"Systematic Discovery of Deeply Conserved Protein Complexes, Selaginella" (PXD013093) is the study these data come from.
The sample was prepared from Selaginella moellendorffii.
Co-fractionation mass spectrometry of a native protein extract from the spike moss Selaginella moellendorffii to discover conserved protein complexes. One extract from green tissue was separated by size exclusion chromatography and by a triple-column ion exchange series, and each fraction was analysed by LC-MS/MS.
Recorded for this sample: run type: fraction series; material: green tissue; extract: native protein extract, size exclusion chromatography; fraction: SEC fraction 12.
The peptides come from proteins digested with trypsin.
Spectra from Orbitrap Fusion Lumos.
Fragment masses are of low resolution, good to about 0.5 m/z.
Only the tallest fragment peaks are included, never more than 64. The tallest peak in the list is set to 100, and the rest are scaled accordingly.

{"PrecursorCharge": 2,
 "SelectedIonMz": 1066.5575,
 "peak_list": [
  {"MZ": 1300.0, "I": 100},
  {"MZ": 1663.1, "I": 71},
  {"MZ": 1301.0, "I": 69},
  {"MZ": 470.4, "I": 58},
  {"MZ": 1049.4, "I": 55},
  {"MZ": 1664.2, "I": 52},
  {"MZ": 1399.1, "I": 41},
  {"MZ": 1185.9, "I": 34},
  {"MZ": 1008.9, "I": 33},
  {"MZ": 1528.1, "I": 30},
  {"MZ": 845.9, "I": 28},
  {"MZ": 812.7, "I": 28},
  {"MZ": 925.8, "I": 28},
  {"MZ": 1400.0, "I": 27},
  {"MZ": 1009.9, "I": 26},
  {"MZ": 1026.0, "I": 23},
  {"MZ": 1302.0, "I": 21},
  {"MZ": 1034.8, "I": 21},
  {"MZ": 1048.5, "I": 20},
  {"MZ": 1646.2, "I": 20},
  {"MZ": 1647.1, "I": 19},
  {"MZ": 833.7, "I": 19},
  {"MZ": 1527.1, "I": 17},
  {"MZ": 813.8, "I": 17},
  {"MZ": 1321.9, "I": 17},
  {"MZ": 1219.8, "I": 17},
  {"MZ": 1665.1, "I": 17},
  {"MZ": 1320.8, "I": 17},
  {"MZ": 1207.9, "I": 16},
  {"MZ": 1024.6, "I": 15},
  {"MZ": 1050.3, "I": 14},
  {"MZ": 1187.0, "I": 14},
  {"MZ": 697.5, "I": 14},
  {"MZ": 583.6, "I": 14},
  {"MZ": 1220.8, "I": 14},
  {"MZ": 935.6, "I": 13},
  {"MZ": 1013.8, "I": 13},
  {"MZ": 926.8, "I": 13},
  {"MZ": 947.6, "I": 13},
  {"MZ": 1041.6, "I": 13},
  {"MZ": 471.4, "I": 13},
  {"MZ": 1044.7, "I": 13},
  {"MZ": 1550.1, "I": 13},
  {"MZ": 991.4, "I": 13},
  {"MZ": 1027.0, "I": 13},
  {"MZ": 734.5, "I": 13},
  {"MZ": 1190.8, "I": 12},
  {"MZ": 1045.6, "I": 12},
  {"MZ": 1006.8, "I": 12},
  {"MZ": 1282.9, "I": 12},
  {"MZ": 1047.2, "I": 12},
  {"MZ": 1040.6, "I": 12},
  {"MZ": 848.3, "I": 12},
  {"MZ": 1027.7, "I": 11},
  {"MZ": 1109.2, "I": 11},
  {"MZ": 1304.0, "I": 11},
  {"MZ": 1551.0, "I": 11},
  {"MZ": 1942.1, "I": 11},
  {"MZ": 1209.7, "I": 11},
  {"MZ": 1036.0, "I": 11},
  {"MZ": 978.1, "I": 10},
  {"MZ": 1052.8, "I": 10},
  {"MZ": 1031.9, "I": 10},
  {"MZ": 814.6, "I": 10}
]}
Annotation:
y4 470.4
y5 +L 583.6
y6 +N 697.5
y7 +D 812.7
y8 +L 925.8
y10 +LM[Oxidation] 1185.9
y11 +N 1300.0
y12 +V 1399.1
y13 +Q 1527.1
y14++ +Y 845.9
b6 734.5
b7 +V 833.7
b8 +N 947.6
b10 +LM[Oxidation] 1207.9
b11 +L 1320.8
b13 +DN 1550.1
b14 +L 1663.1
y11-NH3 1282.9
b10-NH3 1190.8
y4 13C 471.4
y7 13C 813.8
y8 13C 926.8
y10 13C 1187.0
y11 13C 1301.0
b11 13C 1321.9
y12 13C 1400.0
b13 13C 1551.0
b14 13C 1664.2
Sequence: IDDVYQVNLM[Oxidation]LDNLPVVR
P(correct): 99%
Competing matches: -
Mods: oxidation on M10
Chemical formula: C94H154N24O30S
Precursor error: +1.0 ppm
Intensity explained: 57%
Bond coverage: 10 of 17
Order not shown by the fragments: I1-V4, L9-M10, P15-R18